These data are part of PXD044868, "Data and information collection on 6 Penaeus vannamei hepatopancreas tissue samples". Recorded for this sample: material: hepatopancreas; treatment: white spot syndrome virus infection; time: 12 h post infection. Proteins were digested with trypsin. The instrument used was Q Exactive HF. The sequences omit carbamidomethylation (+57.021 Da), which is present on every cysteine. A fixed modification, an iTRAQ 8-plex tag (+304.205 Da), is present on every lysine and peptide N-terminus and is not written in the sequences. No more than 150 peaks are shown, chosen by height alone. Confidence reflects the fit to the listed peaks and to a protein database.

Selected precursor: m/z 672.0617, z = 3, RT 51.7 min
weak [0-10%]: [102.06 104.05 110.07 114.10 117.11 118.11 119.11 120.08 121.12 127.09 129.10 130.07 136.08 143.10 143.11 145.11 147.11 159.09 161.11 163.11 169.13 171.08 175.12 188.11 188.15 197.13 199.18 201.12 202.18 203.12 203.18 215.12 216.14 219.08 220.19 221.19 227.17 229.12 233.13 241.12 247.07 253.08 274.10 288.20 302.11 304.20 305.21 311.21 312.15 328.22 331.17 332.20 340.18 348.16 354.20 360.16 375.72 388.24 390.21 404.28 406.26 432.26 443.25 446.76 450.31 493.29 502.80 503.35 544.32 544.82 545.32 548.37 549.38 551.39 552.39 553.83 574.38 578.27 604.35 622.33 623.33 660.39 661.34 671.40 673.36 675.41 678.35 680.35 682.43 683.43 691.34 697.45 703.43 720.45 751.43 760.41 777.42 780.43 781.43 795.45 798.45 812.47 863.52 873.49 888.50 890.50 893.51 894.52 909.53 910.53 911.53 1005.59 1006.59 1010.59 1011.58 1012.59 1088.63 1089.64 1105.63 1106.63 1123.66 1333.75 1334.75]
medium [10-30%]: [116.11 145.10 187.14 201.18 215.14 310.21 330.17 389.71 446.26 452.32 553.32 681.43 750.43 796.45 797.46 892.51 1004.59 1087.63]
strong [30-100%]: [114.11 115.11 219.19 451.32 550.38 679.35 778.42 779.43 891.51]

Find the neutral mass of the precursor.
2013.163 Da, from (m/z − 1.00728) × 3.

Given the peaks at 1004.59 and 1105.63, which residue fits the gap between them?
The separation is 101.04, consistent with threonine (T) at residue mass 101.05.

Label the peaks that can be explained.
  451.32 y1 +K
  550.38 y2 +V
  681.43 y3 +M
  796.45 y4 +D
  909.53 y5 +L
  1010.59 y6 +T
  1123.66 y7 +I
  406.26 b1 +T
  493.29 b2 +S
  622.33 b3 +E
  679.35 b4 +G
  778.42 b5 +V
  891.51 b6 +I
  1004.59 b7 +I
  1105.63 b8 +T
  1333.75 b10 +LD
  553.32 y7-H2O^2
  661.34 b4-H2O
  760.41 b5-H2O
  873.49 b6-H2O
  1087.63 b8-H2O
  750.43 a5
  187.14 internal IT-CO
  197.13 internal IT-H2O
  199.18 internal II-CO
  201.12 internal LD-CO
  215.14 internal IT
  219.08 internal DM-CO
  227.17 internal II
  229.12 internal LD
  247.07 internal DM
  274.10 internal SEG
  310.21 internal IIT-H2O
  312.15 internal TLD-H2O
  328.22 internal IIT
  330.17 internal TLD
  360.16 internal LDM
  443.25 internal ITLD
  102.06 Imm-E
  104.05 Imm-M
  305.21 tag ion
  114.10 reporter ion
  114.11 reporter ion
  115.11 reporter ion
  116.11 reporter ion
  117.11 reporter ion
  118.11 reporter ion
  119.11 reporter ion
  121.12 reporter ion
  188.15 internal IT-CO+i
  216.14 internal IT+i
  311.21 internal IIT-H2O+i
  331.17 internal TLD+i
  452.32 y1+i
  551.39 y2+i
  552.39 y2+2i
  553.83 y7-H2O^2+i
  623.33 b3+i
  680.35 b4+i
  682.43 y3+i
  751.43 a5+i
  779.43 b5+i
  780.43 b5+2i
  781.43 b5+3i
  797.46 y4+i
  892.51 b6+i
  893.51 b6+2i
  894.52 b6+3i
  910.53 y5+i
  1005.59 b7+i
  1006.59 b7+2i
  1088.63 b8-H2O+i
  1089.64 b8-H2O+2i
  1106.63 b8+i
  1334.75 b10+i

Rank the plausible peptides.
  TSEGVIITLDMVK - 99%

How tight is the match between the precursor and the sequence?
Error in ppm: -0.4 (calculated m/z 672.0620).

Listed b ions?
b1, b2, b3, b4, b5, b6, b7, b8 and b10.